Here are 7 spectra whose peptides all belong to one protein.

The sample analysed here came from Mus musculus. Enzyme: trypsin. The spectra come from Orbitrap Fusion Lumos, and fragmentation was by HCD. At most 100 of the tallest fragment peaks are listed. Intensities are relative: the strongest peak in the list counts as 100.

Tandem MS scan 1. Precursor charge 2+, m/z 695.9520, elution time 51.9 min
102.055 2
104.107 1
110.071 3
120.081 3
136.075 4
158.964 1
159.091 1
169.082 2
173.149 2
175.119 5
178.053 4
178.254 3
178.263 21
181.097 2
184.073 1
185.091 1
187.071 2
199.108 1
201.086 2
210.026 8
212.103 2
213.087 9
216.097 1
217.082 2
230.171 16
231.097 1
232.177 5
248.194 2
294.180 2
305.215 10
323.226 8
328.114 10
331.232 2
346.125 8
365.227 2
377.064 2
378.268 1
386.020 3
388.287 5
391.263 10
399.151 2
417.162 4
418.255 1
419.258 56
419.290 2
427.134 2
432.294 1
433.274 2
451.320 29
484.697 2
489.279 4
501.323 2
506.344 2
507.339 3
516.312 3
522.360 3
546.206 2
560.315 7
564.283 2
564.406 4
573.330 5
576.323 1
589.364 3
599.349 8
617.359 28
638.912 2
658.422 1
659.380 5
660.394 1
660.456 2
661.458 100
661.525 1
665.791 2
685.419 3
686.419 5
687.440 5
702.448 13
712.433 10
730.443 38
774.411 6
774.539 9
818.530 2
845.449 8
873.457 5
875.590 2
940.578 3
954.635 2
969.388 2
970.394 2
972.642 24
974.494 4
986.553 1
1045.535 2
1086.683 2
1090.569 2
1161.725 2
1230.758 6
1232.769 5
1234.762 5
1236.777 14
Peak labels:
181.097	internal PT-H2O
199.108	internal PT
305.215	cleaved tag
391.263	a1
419.258	b1
451.320	y1
516.312	b2
564.406	y2
589.364	a3
599.349	b3-H2O
617.359	b3
661.458	y3
687.440	prec-NH3²⁺
702.448	a4
712.433	b4-H2O
730.443	b4
774.539	y4
875.590	y5
940.578	b6
954.635	y6-H2O
972.642	y6
Proposed peptide: (tmtpro)-NPTIPLK(tmtpro)
Estimated confidence: 99%

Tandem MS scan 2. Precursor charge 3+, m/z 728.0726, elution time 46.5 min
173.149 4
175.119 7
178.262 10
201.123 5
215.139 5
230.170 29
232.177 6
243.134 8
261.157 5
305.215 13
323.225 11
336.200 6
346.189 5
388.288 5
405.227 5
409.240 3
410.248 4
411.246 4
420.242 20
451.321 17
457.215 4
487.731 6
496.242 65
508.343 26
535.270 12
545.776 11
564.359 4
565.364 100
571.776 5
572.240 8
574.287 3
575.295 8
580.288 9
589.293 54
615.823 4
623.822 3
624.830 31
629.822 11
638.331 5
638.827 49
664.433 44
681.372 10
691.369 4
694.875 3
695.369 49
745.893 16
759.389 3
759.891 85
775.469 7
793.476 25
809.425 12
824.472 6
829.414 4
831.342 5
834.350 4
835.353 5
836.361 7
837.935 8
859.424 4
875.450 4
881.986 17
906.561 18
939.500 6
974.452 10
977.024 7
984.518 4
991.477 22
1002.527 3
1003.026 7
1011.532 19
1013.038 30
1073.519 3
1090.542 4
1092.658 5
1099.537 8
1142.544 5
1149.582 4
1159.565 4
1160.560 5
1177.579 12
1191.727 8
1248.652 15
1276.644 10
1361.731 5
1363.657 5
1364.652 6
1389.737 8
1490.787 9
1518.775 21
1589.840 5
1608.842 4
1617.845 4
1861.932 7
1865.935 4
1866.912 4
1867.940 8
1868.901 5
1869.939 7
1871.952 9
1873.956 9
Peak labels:
215.139	internal LE-CO
243.134	internal LE
305.215	cleaved tag
346.189	b3²⁺
420.242	b1
451.321	y1
457.215	internal DRGQ
487.731	b6-NH3²⁺
496.242	b6²⁺
508.343	y2
535.270	b2
545.776	b7²⁺
565.364	y3
580.288	b8-H2O²⁺
589.293	b8²⁺
629.822	b9-H2O²⁺
638.827	b9²⁺
664.433	y4
691.369	b3
695.369	b10²⁺
759.891	b11²⁺
775.469	y5-H2O
793.476	y5
809.425	b12²⁺
824.472	y13²⁺
837.935	b13²⁺
859.424	b5-NH3
881.986	y14²⁺
906.561	y6
974.452	b6-NH3
991.477	b6
1073.519	b7-NH3
1090.542	b7
1092.658	y8
1149.582	a8
1159.565	b8-H2O
1160.560	b8-NH3
1177.579	b8
1191.727	y9
1248.652	a9
1276.644	b9
1361.731	a10
1389.737	b10
1490.787	a11
1518.775	b11
1589.840	a12
1617.845	b12
Proposed peptide: (tmtpro)-DDRGQDVSVLEVGGK(tmtpro)
Estimated confidence: 99%

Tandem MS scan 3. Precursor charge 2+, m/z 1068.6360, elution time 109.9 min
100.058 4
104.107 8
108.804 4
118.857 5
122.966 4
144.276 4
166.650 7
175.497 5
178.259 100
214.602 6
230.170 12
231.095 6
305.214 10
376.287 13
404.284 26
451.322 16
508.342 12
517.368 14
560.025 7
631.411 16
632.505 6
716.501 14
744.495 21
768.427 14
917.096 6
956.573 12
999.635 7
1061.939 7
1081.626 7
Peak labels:
305.214	cleaved tag
376.287	a1
404.284	b1
451.322	y1
508.342	y2
517.368	b2
631.411	b4
716.501	a5
744.495	b5
768.427	y4
956.573	b7
1081.626	y7
Proposed peptide: (tmtpro)-VIGGLPDVVTIMEGK(tmtpro)
Estimated confidence: 99%

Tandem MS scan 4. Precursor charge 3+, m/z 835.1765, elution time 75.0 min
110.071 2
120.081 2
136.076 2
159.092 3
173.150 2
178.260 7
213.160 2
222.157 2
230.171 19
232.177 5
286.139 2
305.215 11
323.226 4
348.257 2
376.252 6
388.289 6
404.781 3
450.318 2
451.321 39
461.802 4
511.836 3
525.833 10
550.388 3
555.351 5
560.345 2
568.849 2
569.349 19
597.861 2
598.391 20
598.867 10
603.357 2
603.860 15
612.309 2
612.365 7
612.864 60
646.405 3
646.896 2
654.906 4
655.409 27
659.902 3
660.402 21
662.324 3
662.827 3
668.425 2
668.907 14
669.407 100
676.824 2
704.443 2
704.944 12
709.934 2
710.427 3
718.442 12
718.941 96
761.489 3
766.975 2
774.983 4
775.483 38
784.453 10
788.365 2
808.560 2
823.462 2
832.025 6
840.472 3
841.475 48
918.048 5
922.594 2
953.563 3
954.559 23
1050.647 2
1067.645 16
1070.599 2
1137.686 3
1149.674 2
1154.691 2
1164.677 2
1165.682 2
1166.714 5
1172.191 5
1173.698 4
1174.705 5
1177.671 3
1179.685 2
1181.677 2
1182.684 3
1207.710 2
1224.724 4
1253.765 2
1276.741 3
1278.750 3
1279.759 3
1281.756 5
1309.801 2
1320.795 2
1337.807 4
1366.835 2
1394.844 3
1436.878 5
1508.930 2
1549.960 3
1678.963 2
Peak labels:
120.081	imm F
213.160	internal LV
286.139	internal IGD
305.215	cleaved tag
348.257	a1
376.252	b1
404.781	b2²⁺
451.321	y1
461.802	b3²⁺
525.833	b4²⁺
560.345	b5-H2O²⁺
569.349	b5²⁺
598.391	y2
603.860	b6-H2O²⁺
612.864	b6²⁺
660.402	b7-H2O²⁺
669.407	b7²⁺
709.934	b8-H2O²⁺
710.427	b8-NH3²⁺
718.941	b8²⁺
766.975	b9-NH3²⁺
775.483	b9²⁺
784.453	y4
808.560	b2
823.462	y5-H2O
832.025	b10²⁺
841.475	y5
918.048	b12²⁺
922.594	b3
953.563	b13²⁺
954.559	y6
1067.645	y7
1137.686	b5
1166.714	y8
1224.724	b6
1337.807	b7
1366.835	y10
1436.878	b8
1549.960	b9
Proposed peptide: (tmtpro)-AK(tmtpro)NQSSLVLIGDAFK(tmtpro)
Estimated confidence: 99%

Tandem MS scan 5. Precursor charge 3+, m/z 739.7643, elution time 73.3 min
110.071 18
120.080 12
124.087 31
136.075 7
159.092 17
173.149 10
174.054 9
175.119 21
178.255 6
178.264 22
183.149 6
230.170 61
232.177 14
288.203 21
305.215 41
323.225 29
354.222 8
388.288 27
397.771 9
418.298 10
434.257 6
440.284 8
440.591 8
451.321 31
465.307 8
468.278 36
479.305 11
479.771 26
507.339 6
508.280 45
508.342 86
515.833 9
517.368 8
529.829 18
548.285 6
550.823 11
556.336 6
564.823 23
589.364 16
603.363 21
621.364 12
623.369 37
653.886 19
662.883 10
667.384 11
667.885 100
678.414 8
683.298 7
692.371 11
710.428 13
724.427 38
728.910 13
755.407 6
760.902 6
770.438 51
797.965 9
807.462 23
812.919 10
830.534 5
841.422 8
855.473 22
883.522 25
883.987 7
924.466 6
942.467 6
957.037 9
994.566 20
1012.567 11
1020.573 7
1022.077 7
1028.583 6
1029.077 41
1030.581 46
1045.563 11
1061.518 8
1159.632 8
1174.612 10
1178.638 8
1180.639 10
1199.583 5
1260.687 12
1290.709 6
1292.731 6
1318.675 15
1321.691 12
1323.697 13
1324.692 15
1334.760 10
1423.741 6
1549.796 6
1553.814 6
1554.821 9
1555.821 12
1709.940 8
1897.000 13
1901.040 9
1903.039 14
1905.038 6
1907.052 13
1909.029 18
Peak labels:
120.080	imm F
136.075	imm Y
305.215	cleaved tag
397.771	b2²⁺
451.321	y1
479.305	b3²⁺
508.342	y2
529.829	b4²⁺
603.363	b5²⁺
623.369	y3
667.885	b6²⁺
724.427	b7²⁺
770.438	y4
797.965	b8²⁺
855.473	b9²⁺
883.522	y5
883.987	b10²⁺
1012.567	y6
1159.632	y7
1260.687	y8
1334.760	b6
1423.741	y9
1709.940	b9
Proposed peptide: (tmtpro)-GK(tmtpro)YTFEIFDGK(tmtpro)
Estimated confidence: 99%

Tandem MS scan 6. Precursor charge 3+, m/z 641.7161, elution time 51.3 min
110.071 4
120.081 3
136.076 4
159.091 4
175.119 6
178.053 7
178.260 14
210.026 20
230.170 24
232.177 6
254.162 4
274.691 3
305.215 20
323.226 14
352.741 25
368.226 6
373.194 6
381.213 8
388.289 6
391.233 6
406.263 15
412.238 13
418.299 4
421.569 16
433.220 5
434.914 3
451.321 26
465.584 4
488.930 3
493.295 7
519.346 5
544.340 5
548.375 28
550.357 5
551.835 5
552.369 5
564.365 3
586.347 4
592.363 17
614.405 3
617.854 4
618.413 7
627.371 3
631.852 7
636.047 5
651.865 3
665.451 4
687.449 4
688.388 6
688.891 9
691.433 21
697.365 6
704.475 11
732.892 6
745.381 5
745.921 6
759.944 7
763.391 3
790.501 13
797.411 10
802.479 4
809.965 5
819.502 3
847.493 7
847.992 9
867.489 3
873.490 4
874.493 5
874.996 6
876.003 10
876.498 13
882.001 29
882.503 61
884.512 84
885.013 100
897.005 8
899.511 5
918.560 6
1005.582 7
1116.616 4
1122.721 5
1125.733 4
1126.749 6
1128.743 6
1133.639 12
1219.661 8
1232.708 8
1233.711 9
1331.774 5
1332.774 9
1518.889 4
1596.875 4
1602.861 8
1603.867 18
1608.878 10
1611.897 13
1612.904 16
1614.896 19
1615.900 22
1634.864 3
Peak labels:
159.091	imm W
274.691	y2²⁺
305.215	cleaved tag
352.741	y3²⁺
406.263	b1
451.321	y1
493.295	b2
548.375	y2
564.365	a3
592.363	b3
687.449	y3-NH3
688.388	b9²⁺
688.891	b9²⁺ isotope
691.433	b4
704.475	y3
790.501	b5
802.479	y4-NH3
819.502	y4
918.560	b6
1005.582	y5
1116.616	y6-NH3
1133.639	y6
1219.661	b8
1232.708	y7
1233.711	y7 isotope
1331.774	y8
Proposed peptide: (tmtpro)-TSVVVQWDRPK(tmtpro)
Estimated confidence: 99%

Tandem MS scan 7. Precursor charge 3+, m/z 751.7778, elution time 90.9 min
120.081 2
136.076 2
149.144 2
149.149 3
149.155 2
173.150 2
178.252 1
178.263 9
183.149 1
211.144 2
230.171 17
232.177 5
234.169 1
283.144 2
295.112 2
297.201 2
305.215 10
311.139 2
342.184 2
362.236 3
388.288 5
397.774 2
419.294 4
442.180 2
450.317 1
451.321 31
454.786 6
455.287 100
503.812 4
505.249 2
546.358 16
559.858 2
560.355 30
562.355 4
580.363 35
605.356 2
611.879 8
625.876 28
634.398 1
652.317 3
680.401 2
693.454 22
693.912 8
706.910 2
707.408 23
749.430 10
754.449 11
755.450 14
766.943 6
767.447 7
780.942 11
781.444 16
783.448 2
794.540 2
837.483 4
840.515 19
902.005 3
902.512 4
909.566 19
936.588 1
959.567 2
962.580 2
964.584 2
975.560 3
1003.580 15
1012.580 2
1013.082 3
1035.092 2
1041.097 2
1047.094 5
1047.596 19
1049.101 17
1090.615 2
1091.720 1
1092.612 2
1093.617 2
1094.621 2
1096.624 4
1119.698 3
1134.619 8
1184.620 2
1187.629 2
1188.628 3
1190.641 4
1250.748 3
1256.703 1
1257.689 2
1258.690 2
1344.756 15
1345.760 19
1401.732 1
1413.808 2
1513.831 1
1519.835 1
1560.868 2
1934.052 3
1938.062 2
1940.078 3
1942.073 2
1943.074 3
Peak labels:
120.081	imm F
136.076	imm Y
183.149	internal PL-CO
211.144	internal PL
283.144	internal YF-CO
295.112	internal MY
305.215	cleaved tag
311.139	internal YF
342.184	internal PLM
362.236	b1
397.774	b2²⁺
442.180	internal MYF
451.321	y1
455.287	b3²⁺
503.812	b4²⁺
505.249	internal PLMY
560.355	b5²⁺
562.355	y2-H2O
580.363	y2
625.876	b6²⁺
652.317	internal PLMYF
693.454	y3
707.408	b7²⁺
780.942	b8²⁺
781.444	b8²⁺ isotope
794.540	b2
837.483	b9²⁺
840.515	y4
902.005	b10²⁺
902.512	b10²⁺ isotope
909.566	b3
1003.580	y5
1119.698	b5
1134.619	y6
1250.748	b6
1344.756	y8
1345.760	y8 isotope
1413.808	b7
1560.868	b8
Proposed peptide: (tmtpro)-GK(tmtpro)DPLMYFIEK(tmtpro)
Estimated confidence: 99%

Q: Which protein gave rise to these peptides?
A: Myomesin 2 (Myom2, Q14BI5).

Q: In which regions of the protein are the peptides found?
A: GKDPLMYFIEK (538-548), TSVVVQWDRPK (626-636), NPTIPLK (1013-1019), AKNQSSLVLIGDAFK (1097-1111), DDRGQDVSVLEVGGK (1204-1218), GKYTFEIFDGK (1299-1309), VIGGLPDVVTIMEGK (1346-1360).

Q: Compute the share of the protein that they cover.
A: The peptides cover 85 of the 1463 residues, i.e. 6%.